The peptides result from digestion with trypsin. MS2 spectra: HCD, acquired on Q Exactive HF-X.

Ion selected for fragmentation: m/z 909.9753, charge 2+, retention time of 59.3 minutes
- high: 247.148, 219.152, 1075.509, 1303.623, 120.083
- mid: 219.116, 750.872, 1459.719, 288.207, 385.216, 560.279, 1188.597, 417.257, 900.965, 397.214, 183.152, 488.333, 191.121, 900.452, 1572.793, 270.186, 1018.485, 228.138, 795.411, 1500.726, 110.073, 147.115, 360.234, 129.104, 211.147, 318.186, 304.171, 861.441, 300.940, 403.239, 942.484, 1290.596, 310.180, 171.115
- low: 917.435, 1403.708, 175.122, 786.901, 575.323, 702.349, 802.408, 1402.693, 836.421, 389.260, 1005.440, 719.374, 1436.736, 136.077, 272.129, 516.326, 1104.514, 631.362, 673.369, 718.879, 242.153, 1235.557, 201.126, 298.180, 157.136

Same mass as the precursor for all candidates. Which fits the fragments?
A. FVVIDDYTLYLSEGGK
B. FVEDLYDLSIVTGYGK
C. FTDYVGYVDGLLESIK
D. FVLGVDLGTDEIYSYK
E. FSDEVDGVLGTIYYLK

D

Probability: 99%
Marked peaks: Imm-F at 120.083, y1-H2O at 129.104, Imm-Y at 136.077, y1 at 147.115, int LG at 171.115, a2 at 219.152, b2 at 247.148, int VLG at 270.186, int GVD at 272.129, y2 at 310.180, b3 at 360.234, int LGVD at 385.216, a4 at 389.260, y3 at 397.214, b4 at 417.257, a5 at 488.333, b5 at 516.326, y4 at 560.279, b6 at 631.362, y5 at 673.369, y14^2 at 786.901, y6 at 802.408, p-H2O^2 at 900.965, y7 at 917.435, y8 at 1018.485, y9 at 1075.509, y10 at 1188.597, y11 at 1303.623, y12 at 1402.693, y12+i at 1403.708, y13 at 1459.719, y14 at 1572.793
Apparently also in the isolation window: AFVPLSNM[+15.9949]FGYATDLR/2 at m/z 909.46, with y1 at 175.122, b2 at 219.116, y2 at 288.207, b3 at 318.186, y5 at 575.323, y7 at 795.411, y8 at 942.484, y11 at 1290.596, y13 at 1500.726